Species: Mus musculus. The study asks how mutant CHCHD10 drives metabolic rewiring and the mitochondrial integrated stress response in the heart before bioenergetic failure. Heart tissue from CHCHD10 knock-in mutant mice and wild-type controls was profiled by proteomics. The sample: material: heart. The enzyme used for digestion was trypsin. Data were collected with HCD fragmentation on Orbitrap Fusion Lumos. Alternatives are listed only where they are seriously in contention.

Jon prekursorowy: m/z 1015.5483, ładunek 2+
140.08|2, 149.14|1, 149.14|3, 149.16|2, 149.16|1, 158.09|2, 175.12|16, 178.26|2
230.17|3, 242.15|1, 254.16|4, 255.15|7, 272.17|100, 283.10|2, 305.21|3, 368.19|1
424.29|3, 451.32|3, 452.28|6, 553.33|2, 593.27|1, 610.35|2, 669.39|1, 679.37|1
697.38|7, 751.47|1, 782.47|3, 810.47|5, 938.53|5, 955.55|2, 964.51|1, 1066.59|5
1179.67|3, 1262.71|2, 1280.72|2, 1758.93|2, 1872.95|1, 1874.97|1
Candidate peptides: {"[TMTpro]-FTGSIQQLTIYSDPR": "confident, 99%"}
Chemical formula: C85[13C]7H145N21[15N]2O28; Intensity explained: 87%; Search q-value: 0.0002; Protein match: Collagen alpha-1(XV) chain (Col15a1, O35206); Position in protein: 215-229; Measured neutral mass: 2029.082 Da
Assigned peaks: 272.17 -> y(2) | 175.12 -> y(1) | 697.38 -> b(4) | 255.15 -> y(2)-NH3 | 452.28 -> b(1) | 938.53 -> b(6) | 1066.59 -> b(7) | 810.47 -> b(5) | 254.16 -> y(2)-H2O | 424.29 -> a(1) | 1179.67 -> b(8) | 305.21 -> whole tag | 782.47 -> a(5) | 553.33 -> b(2) | 158.09 -> y(1)-NH3 | 1280.72 -> b(9) | 1262.71 -> b(9)-H2O | 610.35 -> b(3) | 1758.93 -> b(13) | 679.37 -> b(4)-H2O | 242.15 -> internal IQ | 669.39 -> a(4) | 964.51 -> y(8)